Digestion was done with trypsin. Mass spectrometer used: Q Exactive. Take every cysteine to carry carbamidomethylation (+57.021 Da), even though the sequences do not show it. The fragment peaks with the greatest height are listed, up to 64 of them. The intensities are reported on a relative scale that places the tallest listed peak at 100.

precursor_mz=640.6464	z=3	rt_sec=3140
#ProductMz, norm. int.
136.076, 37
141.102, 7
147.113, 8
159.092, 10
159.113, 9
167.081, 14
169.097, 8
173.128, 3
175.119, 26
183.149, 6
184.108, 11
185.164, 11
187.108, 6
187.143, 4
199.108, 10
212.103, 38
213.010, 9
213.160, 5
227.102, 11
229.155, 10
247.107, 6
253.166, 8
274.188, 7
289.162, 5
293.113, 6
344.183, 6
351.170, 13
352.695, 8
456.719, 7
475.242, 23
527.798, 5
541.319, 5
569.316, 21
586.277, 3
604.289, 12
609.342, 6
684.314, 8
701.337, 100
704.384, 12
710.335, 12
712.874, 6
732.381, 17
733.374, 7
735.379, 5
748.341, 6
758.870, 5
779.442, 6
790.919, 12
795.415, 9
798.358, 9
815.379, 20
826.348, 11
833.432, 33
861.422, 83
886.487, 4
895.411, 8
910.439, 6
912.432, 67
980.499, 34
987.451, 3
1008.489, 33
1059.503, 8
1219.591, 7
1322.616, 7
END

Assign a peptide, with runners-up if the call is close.
IRNGQYEFPNPEWNR, probability 99%

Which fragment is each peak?
y1 at 175.119, y2 at 289.162, y3 at 475.242, y4 at 604.289, y5 at 701.337, y5^2 at 351.170, y6 at 815.379, y7 at 912.432, y7^2 at 456.719, y8 at 1059.503, b5 at 569.316, b6 at 732.381, b7 at 861.422, b8 at 1008.489, b10 at 1219.591, y4-H2O at 586.277, y5-NH3 at 684.314, y6-NH3 at 798.358, y7-NH3 at 895.411, b2-NH3 at 253.166, b3-NH3^2 at 184.108, a5 at 541.319, a6 at 704.384, a7 at 833.432, a8 at 980.499, internal PE-CO at 199.108, internal PN at 212.103, internal PE at 227.102, internal YE at 293.113, imm(Y) at 136.076, imm(W) at 159.092

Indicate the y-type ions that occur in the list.
y1, y2, y3, y4, y5, y6, y7 and y8.